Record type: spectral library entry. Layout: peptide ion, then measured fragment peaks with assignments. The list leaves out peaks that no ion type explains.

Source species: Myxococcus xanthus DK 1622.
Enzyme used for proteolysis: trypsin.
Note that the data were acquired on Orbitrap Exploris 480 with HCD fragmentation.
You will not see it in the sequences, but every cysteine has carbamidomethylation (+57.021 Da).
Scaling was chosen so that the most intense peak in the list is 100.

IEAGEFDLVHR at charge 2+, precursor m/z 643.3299
311.17;17(y5-H2O 2+) 312.18;23(y2)
314.17;28(b3) 411.25;34(y3)
486.75;13(y8 2+) 522.27;31(y9 2+)
524.34;13(y4) 577.79;16(y10-H2O 2+)
634.32;43(precursor-H2O 2+) 634.83;25(precursor-NH3 2+)
639.35;66(y5) 769.39;16(y6-NH3)
786.43;33(y6) 875.42;18(b8)
1043.53;100(y9) 1172.55;61(y10)
How sure: 0.99